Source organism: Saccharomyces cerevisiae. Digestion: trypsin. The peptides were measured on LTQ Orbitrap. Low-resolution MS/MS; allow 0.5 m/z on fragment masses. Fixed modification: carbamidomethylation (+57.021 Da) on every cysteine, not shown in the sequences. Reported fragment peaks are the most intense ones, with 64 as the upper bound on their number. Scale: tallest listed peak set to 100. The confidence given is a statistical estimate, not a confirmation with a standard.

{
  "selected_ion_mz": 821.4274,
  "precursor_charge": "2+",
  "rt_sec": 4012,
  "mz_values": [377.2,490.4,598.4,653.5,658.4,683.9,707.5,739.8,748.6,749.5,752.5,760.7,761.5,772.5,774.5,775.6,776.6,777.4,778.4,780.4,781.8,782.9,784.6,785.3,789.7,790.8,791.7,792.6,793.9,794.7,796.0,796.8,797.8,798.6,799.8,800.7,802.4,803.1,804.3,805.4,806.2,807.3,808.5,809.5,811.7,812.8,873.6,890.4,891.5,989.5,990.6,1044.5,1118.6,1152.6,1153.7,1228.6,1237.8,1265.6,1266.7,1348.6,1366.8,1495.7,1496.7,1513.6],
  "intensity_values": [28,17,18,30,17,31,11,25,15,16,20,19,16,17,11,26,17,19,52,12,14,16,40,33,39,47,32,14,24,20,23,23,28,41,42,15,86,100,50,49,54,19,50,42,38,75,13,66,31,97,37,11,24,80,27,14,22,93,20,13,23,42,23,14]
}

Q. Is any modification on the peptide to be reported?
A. The answer is no.

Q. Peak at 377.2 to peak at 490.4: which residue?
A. Observed 113.2, residue mass 113.1, matched to leucine or isoleucine (L/I).

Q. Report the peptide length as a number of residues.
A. The peptide has 13 residues.

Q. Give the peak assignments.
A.
377.2 y3+
490.4 y4+
598.4 b5+
683.9 b11++
748.6 b12++
752.5 y6+
812.8 prec-H2O++
890.4 b7+
891.5 b7+ 13C
989.5 b8+
990.6 b8+ 13C
1044.5 y8+
1152.6 b9+
1153.7 b9+ 13C
1228.6 y10+
1265.6 b10+
1266.7 b10+ 13C
1348.6 b11-H2O+
1366.8 b11+
1495.7 b12+
1496.7 b12+ 13C

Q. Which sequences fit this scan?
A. RQEAIYEVYITEK - near certain, 99%

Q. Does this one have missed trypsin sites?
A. No cut occurred after R1, so the count is 1.

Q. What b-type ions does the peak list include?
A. b5, b7, b8, b9, b10, b11 and b12.